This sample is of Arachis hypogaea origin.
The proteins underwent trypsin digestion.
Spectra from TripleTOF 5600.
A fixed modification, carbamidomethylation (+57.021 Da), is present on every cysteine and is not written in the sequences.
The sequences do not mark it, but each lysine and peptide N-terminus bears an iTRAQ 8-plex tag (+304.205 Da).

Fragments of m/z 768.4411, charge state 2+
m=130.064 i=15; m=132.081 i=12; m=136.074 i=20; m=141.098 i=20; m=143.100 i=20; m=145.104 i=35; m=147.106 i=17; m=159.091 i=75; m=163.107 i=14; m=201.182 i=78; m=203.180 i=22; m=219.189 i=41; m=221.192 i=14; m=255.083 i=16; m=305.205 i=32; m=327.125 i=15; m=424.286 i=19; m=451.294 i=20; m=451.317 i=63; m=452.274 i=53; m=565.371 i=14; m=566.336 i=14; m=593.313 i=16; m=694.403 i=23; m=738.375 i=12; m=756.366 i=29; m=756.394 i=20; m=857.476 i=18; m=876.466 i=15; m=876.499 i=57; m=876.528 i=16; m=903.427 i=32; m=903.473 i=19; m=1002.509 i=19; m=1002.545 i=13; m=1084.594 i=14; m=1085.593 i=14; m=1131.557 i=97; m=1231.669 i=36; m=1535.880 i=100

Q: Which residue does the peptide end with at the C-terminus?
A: The residue is lysine (K).

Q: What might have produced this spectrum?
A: FLEYLDK
Probability: 0.99
Lower-ranked matches: none

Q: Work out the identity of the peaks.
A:
* 451.317 = y1 +K
* 566.336 = y2 +D
* 452.274 = b1 +F
* 565.371 = b2 +L
* 694.403 = b3 +E
* 857.476 = b4 +Y
* 1085.593 = b6 +LD
* 424.286 = a1
* 1535.880 = parent
* 136.074 = imm Y

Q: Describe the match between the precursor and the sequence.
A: Error -11.7 ppm vs. calculated m/z 768.4501.

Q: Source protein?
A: AAA+ ATPase domain-containing protein (Ahy_A03g010386, A0A445DM32), residues 109 to 115; the same sequence is also encoded elsewhere (other genes: 2).